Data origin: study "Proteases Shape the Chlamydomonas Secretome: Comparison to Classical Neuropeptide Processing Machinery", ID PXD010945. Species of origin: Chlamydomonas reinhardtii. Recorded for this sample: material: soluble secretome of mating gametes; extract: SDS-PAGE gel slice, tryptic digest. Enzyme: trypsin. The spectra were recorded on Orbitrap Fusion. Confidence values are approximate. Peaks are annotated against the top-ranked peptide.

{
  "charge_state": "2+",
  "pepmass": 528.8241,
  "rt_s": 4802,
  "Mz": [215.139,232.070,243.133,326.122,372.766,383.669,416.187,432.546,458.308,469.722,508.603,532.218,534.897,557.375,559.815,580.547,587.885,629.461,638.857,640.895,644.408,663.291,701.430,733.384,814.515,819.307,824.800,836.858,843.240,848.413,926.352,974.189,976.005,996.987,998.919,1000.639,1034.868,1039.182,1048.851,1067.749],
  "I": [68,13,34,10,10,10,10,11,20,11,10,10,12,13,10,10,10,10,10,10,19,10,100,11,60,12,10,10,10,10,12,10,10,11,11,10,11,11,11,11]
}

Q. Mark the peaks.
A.
458.308: y4
557.375: y5
644.408: y6
701.430: y7
814.515: y8
243.133: b2
215.139: a2

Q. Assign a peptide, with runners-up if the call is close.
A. EIIGSVLVAR
Estimated probability: 99%
Not ruled out: none in contention

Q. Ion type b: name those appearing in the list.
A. b2.